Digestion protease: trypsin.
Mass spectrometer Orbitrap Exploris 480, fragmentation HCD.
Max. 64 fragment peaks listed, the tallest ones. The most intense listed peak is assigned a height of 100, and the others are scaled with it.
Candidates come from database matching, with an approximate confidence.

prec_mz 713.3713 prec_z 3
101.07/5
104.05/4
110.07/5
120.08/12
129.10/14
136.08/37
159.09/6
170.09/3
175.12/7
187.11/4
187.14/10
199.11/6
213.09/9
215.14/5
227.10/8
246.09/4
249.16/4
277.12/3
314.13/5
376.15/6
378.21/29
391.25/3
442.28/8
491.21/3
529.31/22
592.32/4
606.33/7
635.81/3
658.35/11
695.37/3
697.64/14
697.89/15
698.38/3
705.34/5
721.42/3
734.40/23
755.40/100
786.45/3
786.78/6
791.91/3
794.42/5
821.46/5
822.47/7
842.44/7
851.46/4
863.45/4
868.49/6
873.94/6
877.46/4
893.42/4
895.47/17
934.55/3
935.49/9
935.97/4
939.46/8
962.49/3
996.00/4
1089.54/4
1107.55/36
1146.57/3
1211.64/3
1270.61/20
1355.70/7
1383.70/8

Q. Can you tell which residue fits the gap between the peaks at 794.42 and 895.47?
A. Delta = 101.05; match: threonine (T) (residue mass 101.05).

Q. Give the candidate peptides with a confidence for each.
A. TIFREFTPDYLPESPIGR
Assignment confidence: 99%
Also possible: none

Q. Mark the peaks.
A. 755.40 is y7; 136.08 is imm. Y; 1107.55 is b9; 378.21 is y7^2+; 529.31 is y5; 1270.61 is b10; 895.47 is b7; 120.08 is imm. F; 658.35 is y6; 187.14 is a2; 213.09 is PD internal; 1383.70 is b11; 442.28 is y4; 227.10 is PE internal; 175.12 is y1; 1355.70 is a11; 199.11 is TP internal; 376.15 is PDY internal; 868.49 is y8; 215.14 is b2; 314.13 is TPD internal; 794.42 is b6; 877.46 is b7-H2O; 851.46 is y8-NH3; 1089.54 is b9-H2O; 635.81 is b10^2+; 277.12 is EF internal; 962.49 is y16^2+
Probable second peptide in the scan: DVFELTKAFAQR (2+, m/z 712.88): 491.21 is b4; 592.32 is y5; 705.34 is b6; 821.46 is y7; 934.55 is y8